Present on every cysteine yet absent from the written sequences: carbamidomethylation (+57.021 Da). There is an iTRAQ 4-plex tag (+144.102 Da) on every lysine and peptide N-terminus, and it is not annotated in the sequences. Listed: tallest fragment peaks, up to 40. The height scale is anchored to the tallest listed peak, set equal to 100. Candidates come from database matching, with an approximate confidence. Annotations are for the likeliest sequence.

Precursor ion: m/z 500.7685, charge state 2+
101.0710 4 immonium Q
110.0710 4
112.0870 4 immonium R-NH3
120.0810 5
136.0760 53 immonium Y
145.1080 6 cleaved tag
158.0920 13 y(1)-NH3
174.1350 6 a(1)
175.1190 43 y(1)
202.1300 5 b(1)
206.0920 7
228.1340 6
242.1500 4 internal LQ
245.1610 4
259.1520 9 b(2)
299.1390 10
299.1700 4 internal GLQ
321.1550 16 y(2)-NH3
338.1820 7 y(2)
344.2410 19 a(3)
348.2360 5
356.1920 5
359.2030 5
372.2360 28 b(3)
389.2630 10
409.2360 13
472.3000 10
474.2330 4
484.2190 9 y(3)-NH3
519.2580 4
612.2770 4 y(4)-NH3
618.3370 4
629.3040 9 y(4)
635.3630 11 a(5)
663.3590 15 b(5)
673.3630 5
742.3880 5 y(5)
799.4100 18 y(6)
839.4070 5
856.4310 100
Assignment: GGLQYYR
Estimated probability: 0.99
Not ruled out: n/a
Modifications: only the fixed ones
Share of listed intensity explained: 59%
Cleavages seen: 5 of 6
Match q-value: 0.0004
From protein: Prostaglandin E synthase (Ptges, Q9JM51)
Organism: Mus musculus

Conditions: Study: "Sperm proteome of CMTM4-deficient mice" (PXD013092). The sample under study is from Mus musculus. Enzyme: trypsin. Acquisition instrument: Q Exactive.